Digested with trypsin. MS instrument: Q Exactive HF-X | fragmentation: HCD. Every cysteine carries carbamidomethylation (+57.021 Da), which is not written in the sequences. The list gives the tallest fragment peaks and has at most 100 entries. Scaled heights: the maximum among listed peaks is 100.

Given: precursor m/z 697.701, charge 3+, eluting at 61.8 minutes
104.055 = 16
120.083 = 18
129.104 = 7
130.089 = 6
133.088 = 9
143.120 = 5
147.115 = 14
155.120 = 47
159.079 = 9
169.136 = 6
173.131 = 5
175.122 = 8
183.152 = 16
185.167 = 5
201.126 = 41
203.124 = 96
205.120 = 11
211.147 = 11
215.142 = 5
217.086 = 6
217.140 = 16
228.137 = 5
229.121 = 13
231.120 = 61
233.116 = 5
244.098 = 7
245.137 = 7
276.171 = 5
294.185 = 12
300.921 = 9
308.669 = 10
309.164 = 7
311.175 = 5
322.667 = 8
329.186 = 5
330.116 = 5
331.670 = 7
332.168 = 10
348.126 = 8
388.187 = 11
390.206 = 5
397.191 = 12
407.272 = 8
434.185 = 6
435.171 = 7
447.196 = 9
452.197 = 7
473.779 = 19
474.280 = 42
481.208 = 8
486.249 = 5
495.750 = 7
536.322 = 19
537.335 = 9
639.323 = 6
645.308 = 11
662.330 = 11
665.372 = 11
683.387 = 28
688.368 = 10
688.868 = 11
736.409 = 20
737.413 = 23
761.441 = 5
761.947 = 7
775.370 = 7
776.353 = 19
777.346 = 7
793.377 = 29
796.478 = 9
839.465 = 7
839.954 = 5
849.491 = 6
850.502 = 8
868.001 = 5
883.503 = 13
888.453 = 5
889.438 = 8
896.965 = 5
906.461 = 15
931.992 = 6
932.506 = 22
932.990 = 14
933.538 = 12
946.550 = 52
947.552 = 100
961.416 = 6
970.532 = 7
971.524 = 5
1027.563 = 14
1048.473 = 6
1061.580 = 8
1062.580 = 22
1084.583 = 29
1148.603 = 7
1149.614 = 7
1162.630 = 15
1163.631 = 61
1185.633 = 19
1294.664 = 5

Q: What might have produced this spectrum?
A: QADHPIMITGGSSIFELFK
Conf.: 0.99

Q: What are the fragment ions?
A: {"immonium M": 104.055, "immonium F": 120.083, "y1-H2O": 129.104, "y1-NH3": 130.089, "y1": 147.115, "y2": 294.185, "b6-H2O++": 322.667, "internal-ITGG": 329.186, "b6++": 331.670, "b7-H2O++": 388.187, "internal-IFE": 390.206, "b7++": 397.191, "y3": 407.272, "b4-H2O": 434.185, "b4-NH3": 435.171, "b4": 452.197, "b9-NH3++": 495.750, "y4": 536.322, "b6-NH3": 645.308, "b6": 662.330, "y5-H2O": 665.372, "y5": 683.387, "b7-H2O": 775.370, "b7-NH3": 776.353, "b7": 793.377, "y6": 796.478, "y7": 883.503, "b8-H2O": 888.453, "b8-NH3": 889.438, "b8": 906.461, "y8": 970.532, "y9": 1027.563, "y10": 1084.583, "y11": 1185.633}

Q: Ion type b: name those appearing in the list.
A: b4, b6, b7 and b8.

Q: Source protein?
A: Dihydrofolate reductase (dfrA, A0A1D2KV79, Brochothrix thermosphacta), residues 88 to 106.

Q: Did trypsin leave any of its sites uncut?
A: It has none.